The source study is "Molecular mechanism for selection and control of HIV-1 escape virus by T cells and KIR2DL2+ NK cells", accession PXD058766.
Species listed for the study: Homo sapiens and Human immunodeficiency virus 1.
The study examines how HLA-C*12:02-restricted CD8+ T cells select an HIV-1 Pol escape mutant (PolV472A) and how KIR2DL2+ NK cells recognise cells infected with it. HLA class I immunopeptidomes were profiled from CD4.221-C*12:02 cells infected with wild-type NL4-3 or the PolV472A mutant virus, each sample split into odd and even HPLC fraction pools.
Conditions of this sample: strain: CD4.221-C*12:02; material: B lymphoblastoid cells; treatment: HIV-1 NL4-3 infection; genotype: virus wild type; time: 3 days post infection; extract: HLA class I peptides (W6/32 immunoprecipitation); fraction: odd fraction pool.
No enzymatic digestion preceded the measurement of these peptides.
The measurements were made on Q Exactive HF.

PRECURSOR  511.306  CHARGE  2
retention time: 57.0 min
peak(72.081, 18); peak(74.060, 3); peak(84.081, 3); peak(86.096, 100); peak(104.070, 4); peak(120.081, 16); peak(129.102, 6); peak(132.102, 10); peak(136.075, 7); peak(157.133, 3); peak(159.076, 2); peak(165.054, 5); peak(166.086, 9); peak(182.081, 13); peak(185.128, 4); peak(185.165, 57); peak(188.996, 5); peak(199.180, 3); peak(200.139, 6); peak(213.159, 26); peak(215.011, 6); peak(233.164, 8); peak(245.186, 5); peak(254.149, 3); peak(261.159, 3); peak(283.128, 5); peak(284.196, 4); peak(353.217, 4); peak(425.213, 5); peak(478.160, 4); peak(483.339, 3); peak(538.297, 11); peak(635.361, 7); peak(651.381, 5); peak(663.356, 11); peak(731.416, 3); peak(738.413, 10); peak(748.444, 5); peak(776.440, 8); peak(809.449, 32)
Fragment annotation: 182.081 y1 +Y; 425.213 y3 +SR; 538.297 y4 +I; 651.381 y5 +I; 738.413 y6 +S; 809.449 y7 +A; 213.159 b2 +VI; 284.196 b3 +A; 353.217 b4-18; 185.165 a2; 157.133 int IA-28; 159.076 int AS; 185.128 int IA; 72.081 imm. V; 86.096 imm. L/I; 136.075 imm. Y
First choice: VIASIISRY
Certainty: confident
Other contenders: none found
Molecular formula: C47H80N12O13; Monoisotopic mass: 1020.5968 Da; Explained intensity: 68%; Bond coverage: 6 of 8; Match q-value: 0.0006; From protein: Transcription termination factor 1, mitochondrial (MTERF1, Q99551); Residues: 120-128; Residues whose order the peaks leave open: V1-I2, S7-R8